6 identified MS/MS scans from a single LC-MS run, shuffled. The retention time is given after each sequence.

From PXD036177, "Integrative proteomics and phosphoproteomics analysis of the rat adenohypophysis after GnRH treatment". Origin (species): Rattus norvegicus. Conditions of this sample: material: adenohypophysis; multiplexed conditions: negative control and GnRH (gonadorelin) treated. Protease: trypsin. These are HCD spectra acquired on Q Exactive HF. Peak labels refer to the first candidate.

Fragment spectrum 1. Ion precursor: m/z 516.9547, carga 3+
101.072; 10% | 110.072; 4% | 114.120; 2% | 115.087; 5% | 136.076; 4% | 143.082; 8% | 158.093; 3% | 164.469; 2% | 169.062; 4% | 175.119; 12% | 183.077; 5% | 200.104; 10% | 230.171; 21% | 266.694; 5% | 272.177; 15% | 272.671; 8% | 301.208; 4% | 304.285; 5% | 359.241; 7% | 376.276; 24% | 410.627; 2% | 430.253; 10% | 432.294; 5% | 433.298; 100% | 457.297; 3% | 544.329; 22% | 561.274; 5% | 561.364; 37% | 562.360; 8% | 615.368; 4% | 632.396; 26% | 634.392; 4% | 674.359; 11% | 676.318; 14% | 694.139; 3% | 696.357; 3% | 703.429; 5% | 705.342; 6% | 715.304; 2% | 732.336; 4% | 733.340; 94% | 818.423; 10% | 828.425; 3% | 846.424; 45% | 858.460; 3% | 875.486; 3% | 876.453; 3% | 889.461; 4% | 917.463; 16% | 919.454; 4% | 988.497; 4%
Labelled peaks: y1 +K(+229.16) = 376.276, y2 +G = 433.298, y4 +AQ = 632.396, y5 +A = 703.429, b1 +(+229.16)-A = 301.208, b2 +E = 430.253, b4 +MN(+0.98) = 676.318, b5 +G = 733.340, b6 +L = 846.424, b7 +A = 917.463, b8 +A = 988.497, y3-NH3 = 544.329, y3-NH3²⁺ = 272.671, y4-NH3 = 615.368, a5 = 705.342, a7 = 889.461, int AA-CO = 115.087, int AA = 143.082, int AQ = 200.104, immonium Q = 101.072, tag ion = 230.171
First choice: (+229.16)-AEMN(+0.98)GLAAQGK(+229.16) (confidence 98%)
Recorded at 27.7 min

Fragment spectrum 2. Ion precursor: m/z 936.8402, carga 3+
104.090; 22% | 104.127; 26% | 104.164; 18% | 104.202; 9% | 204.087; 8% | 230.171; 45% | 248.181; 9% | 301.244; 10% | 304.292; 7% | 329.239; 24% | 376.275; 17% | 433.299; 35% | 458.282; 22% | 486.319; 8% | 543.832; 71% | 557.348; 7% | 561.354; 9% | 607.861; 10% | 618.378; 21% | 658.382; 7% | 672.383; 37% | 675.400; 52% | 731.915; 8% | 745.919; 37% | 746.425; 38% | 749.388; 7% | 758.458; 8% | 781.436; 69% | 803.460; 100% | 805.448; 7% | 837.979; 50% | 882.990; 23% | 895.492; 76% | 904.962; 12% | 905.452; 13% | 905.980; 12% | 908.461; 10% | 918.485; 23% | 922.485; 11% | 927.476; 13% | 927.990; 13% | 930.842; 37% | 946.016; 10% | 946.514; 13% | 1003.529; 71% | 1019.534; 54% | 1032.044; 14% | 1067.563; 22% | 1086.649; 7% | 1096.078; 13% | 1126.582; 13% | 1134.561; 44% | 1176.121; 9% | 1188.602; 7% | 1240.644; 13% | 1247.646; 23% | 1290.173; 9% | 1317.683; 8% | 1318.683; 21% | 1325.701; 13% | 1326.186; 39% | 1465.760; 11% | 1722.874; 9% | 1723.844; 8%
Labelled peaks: y1 +K(+229.16) = 376.275, y2 +G = 433.299, y3 +Q = 561.354, y4 +G = 618.378, y5 +G = 675.400, y7 +GA = 803.460, y8 +N(+0.98) = 918.485, y9 +T = 1019.534, y10 +D = 1134.561, y11 +I = 1247.646, y12 +A = 1318.683, y13 +F = 1465.760, y18²⁺ = 1126.582, y19²⁺ +V = 1176.121, y20²⁺ +E = 1240.644, b1 +(+229.16)-V = 329.239, b2 +E = 458.282, b3 +V = 557.348, b5²⁺ +GK(+229.16) = 486.319, b6 +D = 1086.649, b6²⁺ = 543.832, b7²⁺ +Q = 607.861, b8²⁺ +E = 672.383, b9²⁺ +F = 745.919, b10²⁺ +A = 781.436, b11²⁺ +I = 837.979, b12²⁺ +D = 895.492, b13²⁺ +T = 946.016, b14²⁺ +N(+0.98) = 1003.529, b15²⁺ +G = 1032.044, b16²⁺ +A = 1067.563, b17²⁺ +G = 1096.078, b19²⁺ +GQ = 1188.602, a1 = 301.244, precursor-H2O³⁺ = 930.842, tag ion = 230.171, b9²⁺ iso1 = 746.425, b13²⁺ iso1 = 946.514
First choice: (+229.16)-VEVGK(+229.16)DQEFAIDTN(+0.98)GAGGQGK(+229.16) (confidence 99%)
Recorded at 37.5 min

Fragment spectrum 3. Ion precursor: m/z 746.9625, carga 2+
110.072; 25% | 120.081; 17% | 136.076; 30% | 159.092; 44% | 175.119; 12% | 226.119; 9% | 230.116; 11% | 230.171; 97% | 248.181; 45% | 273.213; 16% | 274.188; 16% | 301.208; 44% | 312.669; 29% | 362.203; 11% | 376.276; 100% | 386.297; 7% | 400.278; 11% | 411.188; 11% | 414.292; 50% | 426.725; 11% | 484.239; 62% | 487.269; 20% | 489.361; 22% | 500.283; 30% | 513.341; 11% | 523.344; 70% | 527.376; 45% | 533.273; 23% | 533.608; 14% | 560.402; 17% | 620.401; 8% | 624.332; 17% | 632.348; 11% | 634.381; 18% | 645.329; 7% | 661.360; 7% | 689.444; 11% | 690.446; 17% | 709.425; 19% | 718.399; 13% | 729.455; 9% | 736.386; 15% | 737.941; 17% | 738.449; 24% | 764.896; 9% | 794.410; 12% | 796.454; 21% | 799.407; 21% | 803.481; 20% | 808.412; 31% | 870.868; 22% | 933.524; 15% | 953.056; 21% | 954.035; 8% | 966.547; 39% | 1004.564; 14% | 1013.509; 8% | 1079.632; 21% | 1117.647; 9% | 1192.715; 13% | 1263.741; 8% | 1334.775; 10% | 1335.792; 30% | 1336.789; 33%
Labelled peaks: y1 +K(+229.16) = 376.276, y2 +L = 489.361, y3 +A = 560.402, y4 +E = 689.444, y5 +N = 803.481, y6 +Y = 966.547, y7 +I = 1079.632, y8 +L = 1192.715, b1 +(+229.16)-A = 301.208, b2 +L = 414.292, b3 +I = 527.376, b4 +Y = 690.446, b6 +NE = 933.524, b7 +A = 1004.564, b8 +L = 1117.647, a1 = 273.213, a2 = 386.297, precursor-NH3²⁺ = 738.449, immonium Y = 136.076, tag ion = 230.171
First choice: (+229.16)-ALIYNEALK(+229.16) (confidence 99%)
Recorded at 42.4 min

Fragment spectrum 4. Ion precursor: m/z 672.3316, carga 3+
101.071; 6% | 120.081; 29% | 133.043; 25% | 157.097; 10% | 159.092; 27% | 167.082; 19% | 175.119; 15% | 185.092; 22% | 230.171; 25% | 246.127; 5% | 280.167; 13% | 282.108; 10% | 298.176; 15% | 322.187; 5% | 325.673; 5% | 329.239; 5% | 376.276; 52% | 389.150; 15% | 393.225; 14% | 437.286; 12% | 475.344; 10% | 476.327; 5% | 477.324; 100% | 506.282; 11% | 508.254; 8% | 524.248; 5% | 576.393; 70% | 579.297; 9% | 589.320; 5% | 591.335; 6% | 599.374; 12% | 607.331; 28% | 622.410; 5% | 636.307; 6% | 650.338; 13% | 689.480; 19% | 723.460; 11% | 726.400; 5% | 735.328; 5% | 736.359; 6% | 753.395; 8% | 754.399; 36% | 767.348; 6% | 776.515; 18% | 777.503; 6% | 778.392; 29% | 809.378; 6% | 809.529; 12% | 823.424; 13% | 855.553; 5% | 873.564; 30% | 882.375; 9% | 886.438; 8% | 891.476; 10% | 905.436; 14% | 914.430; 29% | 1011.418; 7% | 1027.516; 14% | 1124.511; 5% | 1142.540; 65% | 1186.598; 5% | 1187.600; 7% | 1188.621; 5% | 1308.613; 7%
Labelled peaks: y1 +R = 175.119, y2 +F = 322.187, y3 +A = 393.225, y4 +N(+0.98) = 508.254, y5 +Q = 636.307, y6 +M = 767.348, y7 +D = 882.375, y8 +E = 1011.418, y9 +L = 1124.511, b3 +(+229.16)-ADY = 579.297, b4 +A = 650.338, b5 +Q = 778.392, b6 +L = 891.476, immonium Q = 101.071, immonium F = 120.081, tag ion = 230.171
First choice: (+229.16)-ADYAQLLEDMQN(+0.98)AFR (confidence 98%)
Recorded at 50.1 min

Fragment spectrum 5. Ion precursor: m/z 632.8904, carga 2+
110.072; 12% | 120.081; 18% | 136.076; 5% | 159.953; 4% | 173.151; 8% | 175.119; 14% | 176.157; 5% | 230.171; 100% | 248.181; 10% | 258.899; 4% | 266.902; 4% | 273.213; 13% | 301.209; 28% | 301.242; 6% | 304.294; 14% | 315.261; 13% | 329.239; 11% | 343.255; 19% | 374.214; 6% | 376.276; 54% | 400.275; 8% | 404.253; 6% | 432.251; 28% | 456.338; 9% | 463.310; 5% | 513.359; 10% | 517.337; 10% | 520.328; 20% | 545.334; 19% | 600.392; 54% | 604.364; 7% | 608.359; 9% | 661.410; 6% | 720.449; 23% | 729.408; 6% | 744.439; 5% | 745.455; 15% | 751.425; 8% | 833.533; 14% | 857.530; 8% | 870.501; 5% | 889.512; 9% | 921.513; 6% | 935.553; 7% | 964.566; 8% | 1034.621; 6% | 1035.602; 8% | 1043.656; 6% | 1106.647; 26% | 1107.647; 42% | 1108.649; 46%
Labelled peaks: y1 +K(+229.16) = 376.276, y2 +S = 463.310, y3 +G = 520.328, y5 +SL = 720.449, y6 +L = 833.533, y7 +M = 964.566, b1 +(+229.16)-A = 301.209, b2 +M = 432.251, b3 +L = 545.334, b5 +SL = 745.455, b7 +GS = 889.512, a1 = 273.213, a2 = 404.253, a3 = 517.337, tag ion = 230.171
First choice: (+229.16)-AMLSLGSK(+229.16) (confidence 99%)
Recorded at 38.0 min

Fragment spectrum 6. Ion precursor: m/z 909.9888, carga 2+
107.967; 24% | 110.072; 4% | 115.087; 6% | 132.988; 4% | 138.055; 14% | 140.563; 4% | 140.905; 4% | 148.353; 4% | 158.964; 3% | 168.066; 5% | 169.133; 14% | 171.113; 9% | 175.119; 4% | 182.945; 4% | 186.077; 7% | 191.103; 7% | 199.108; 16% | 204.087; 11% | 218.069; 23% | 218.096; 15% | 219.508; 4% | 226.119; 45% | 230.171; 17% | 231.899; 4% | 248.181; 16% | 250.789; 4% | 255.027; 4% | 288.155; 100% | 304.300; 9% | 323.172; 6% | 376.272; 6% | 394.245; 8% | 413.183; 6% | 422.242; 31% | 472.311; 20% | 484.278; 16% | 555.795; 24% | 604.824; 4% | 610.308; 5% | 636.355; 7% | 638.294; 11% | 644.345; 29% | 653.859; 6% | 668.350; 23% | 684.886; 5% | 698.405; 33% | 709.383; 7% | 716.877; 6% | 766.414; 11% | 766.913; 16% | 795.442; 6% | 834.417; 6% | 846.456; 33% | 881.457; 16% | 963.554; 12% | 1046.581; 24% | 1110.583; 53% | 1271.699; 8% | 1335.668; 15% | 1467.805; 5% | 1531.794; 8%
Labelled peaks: y2 +TA = 191.103, y3 +P = 288.155, y5 +PV = 484.278, y7 +PQ = 709.383, y15²⁺ = 881.457, b3 +GGK(+229.16) = 472.311, b5 +PE = 698.405, b6 +P = 795.442, b8 +PA = 963.554, b9 +M(+15.99) = 1110.583, b9²⁺ = 555.795, b11 +PQ = 1335.668, b11²⁺ = 668.350, b12²⁺ +P = 716.877, b13 +V = 1531.794, b13²⁺ = 766.414, b9-CH4SO = 1046.581, b11-CH4SO = 1271.699, int PT-CO = 171.113, int PT = 199.108, int PQ = 226.119, int PQP = 323.172, int PPAM(+15.99) = 413.183, int PQPV = 422.242, int PPAM(+15.99)PQ = 638.294, tag ion = 230.171, b13²⁺ iso1 = 766.913
First choice: GGK(+229.16)PEPPAM(+15.99)PQPVPTA (confidence 98%)
Recorded at 25.5 min